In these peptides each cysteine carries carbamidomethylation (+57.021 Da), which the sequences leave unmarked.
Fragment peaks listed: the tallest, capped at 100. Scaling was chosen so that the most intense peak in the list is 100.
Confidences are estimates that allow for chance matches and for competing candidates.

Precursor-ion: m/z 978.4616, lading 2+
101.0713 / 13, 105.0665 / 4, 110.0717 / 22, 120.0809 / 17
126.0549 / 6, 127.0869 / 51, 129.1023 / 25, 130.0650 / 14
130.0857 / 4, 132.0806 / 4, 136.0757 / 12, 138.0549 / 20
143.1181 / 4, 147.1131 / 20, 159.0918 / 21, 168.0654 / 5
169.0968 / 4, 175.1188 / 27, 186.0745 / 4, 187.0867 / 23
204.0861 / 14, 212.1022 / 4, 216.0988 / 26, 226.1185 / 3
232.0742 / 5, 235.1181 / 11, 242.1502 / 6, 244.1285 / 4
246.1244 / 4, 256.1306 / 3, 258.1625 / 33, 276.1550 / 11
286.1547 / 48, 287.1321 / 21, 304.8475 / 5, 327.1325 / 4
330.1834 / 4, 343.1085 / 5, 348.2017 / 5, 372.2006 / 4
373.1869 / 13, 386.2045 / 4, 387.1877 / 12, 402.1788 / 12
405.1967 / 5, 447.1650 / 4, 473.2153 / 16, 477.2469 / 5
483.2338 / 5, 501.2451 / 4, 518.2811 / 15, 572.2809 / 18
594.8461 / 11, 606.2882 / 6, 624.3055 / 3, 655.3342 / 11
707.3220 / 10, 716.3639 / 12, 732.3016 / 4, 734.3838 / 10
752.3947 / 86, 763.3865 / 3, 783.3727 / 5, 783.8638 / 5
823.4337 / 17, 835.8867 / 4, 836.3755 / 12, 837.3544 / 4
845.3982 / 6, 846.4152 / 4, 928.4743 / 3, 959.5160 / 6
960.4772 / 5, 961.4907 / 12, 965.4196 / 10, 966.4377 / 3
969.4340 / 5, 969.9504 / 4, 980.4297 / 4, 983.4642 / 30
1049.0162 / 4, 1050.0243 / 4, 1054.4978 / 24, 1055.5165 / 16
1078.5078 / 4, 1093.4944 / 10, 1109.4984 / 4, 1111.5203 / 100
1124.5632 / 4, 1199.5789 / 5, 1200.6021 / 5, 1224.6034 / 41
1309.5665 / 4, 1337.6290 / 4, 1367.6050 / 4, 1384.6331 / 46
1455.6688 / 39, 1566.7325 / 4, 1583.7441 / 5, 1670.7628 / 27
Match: VWSQACLGACAPHLEEK [99%]
Modified residues: only the fixed ones
Calculated monoisotopic mass: 1954.9030 Da
Explained intensity: 66%
Protein match: Xylulose kinase (XYLB, O75191)
Location: 228-244
Protein's organism: Homo sapiens
Neutral mass: 1954.909 Da
Residues whose order the peaks leave open: V1-W2
Identified fragments: [(1111.52, "y10"), (752.39, "y6"), (286.15, "b2"), (1384.63, "y12"), (1224.60, "y11"), (1455.67, "y13"), (258.16, "a2"), (983.46, "y8"), (1670.76, "y15"), (216.10, "int SQ"), (129.10, "y1-H2O"), (1054.50, "y9"), (110.07, "immonium H"), (159.09, "immonium W"), (287.13, "int SQA"), (147.11, "y1"), (572.28, "b5"), (823.43, "y7"), (473.22, "int WSQA"), (518.28, "y4"), (101.07, "immonium Q"), (373.19, "b3"), (402.18, "int WSQ"), (387.19, "y3-H2O"), (655.33, "y5"), (276.16, "y2"), (235.12, "int PH"), (734.38, "y6-H2O"), (845.40, "b7"), (606.29, "int PHLEE"), (242.15, "int LGA"), (477.25, "int PHLE"), (348.20, "int PHL"), (405.20, "y3"), (232.07, "int AC"), (483.23, "b4-H2O"), (1583.74, "y14"), (501.25, "b4"), (169.10, "int AP"), (969.95, "precursor-NH3^2+"), (1367.61, "y12-NH3"), (130.09, "y1-NH3"), (447.17, "int SQAC"), (835.89, "y15^2+"), (966.44, "y8-NH3")]

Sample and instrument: The sample comes from Homo sapiens. Experimental condition: material: liver tissue; method: LC-MS/MS, Q Exactive HF. The enzyme used for digestion was trypsin. Ion dissociation was performed by HCD.